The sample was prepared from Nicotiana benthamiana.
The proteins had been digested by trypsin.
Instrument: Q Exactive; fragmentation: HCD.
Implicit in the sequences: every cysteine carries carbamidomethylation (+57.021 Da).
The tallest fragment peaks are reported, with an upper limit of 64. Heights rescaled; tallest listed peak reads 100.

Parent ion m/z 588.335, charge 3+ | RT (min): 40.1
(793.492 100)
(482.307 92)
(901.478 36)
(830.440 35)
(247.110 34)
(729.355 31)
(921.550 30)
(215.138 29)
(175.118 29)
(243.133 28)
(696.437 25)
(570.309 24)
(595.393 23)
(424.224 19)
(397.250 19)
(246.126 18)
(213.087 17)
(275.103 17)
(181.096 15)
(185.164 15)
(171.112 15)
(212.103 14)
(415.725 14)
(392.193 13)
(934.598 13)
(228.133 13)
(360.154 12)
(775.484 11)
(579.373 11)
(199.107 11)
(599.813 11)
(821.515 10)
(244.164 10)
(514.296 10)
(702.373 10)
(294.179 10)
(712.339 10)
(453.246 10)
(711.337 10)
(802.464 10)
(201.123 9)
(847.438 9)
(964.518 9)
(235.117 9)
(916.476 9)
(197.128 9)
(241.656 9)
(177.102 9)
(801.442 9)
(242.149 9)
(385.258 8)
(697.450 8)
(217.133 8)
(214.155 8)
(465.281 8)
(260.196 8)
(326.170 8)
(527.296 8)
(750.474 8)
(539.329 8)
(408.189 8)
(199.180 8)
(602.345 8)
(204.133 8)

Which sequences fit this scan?
IEFAGPNIGAPTLPPLR, probability 0.99

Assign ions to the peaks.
{"171.112": "int(IG)", "175.118": "y1", "181.096": "int(PT-H2O)", "199.107": "int(PT)", "212.103": "int(PN)", "215.138": "a2", "228.133": "int(NI)", "241.656": "y4++", "242.149": "int(IGA)", "243.133": "b2", "385.258": "y3", "397.250": "y7++", "453.246": "int(PNIGA)", "465.281": "y4-NH3", "482.307": "y4", "595.393": "y5", "696.437": "y6", "711.337": "b7-H2O", "712.339": "b7-NH3", "729.355": "b7", "775.484": "y7-H2O", "793.492": "y7", "921.550": "y9"}

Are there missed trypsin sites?
No, none.

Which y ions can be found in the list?
y1, y3, y4, y5, y6, y7 and y9.